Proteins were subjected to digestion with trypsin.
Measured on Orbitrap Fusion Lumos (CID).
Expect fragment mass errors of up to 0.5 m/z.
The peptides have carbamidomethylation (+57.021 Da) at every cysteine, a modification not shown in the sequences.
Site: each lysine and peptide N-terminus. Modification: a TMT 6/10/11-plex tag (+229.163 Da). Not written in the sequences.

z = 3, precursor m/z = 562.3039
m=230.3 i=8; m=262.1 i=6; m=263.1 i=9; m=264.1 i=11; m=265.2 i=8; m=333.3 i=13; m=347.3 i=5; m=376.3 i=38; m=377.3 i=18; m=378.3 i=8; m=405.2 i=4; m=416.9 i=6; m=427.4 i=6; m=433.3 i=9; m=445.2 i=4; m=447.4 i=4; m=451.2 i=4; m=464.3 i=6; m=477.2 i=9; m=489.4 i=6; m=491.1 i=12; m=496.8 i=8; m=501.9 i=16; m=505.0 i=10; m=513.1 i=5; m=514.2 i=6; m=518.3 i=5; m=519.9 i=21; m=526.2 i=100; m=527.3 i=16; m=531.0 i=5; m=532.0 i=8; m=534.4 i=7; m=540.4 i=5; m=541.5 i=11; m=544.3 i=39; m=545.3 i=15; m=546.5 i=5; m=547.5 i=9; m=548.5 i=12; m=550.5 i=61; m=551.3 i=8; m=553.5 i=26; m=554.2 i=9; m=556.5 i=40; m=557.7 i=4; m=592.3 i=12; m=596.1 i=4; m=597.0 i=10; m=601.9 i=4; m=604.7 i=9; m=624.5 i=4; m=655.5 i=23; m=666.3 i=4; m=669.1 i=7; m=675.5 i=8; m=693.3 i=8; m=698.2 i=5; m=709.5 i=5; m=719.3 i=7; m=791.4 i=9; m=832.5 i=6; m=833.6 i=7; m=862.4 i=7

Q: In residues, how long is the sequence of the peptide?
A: 10 amino acid residues.

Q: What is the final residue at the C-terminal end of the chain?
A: The residue is lysine (K).

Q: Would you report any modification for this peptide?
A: Modifications to report: none.

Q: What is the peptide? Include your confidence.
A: NIFDLCTDTK [99%]

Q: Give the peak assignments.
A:
y1	376.3
y5(2+)	427.4
y2	477.2
b6(2+)	496.8
y7(2+)	541.5
b7(2+)	547.5
parent-H2O(3+)	556.5
y3	592.3
b8(2+)	604.7
b9(2+)	655.5
y4	693.3
b4	719.3
b5	832.5